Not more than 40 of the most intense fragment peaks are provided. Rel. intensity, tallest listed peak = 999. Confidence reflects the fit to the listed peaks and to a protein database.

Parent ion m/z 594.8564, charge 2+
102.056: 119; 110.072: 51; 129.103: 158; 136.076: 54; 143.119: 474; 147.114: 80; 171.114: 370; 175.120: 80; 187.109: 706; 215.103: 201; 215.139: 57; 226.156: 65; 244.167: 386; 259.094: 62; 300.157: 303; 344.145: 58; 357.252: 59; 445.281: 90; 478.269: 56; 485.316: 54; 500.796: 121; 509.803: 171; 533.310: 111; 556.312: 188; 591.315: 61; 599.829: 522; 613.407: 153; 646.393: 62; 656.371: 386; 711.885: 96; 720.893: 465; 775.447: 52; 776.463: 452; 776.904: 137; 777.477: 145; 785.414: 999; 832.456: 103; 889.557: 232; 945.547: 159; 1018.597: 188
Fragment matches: 143.119 [a2], 244.167 [y2], 171.114 [b2], 300.157 [b3], 889.557 [y7], 1018.597 [y8], 509.803 [y8++], 945.547 [b8], 129.103 [y1-H2O], 613.407 [y5], 500.796 [y8-H2O++], 102.056 [immonium E], 533.310 [IYKQ internal], 832.456 [b7], 445.281 [y7++], 147.114 [y1], 226.156 [y2-H2O], 357.252 [y3], 485.316 [y4], 136.076 [immonium Y]
Sequence: GLEIYKQLPK 99%
Modified residues: none
Formula: C56H93N13O15
Theoretical neutral mass: 1187.6914 Da
Error: +5.7 ppm
Protein match: CO dehydrogenase/acetyl-CoA synthase delta subunit, TIM barrel (DEACI_1303, A0A8S0VXF1)
Residues: 5-14
Species: Acididesulfobacillus acetoxydans

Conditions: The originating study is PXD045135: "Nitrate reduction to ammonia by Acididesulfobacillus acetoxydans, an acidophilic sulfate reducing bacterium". The specimen is from Acididesulfobacillus acetoxydans. Recorded for this sample: strain: DSM 29876; material: cells; medium: anoxic basal medium with glycerol and yeast extract; time: mid-exponential phase; treatment: sulfate as electron acceptor (20 mM sulfate). Enzyme used for proteolysis: trypsin. Instrument: Orbitrap Exploris 480, HCD.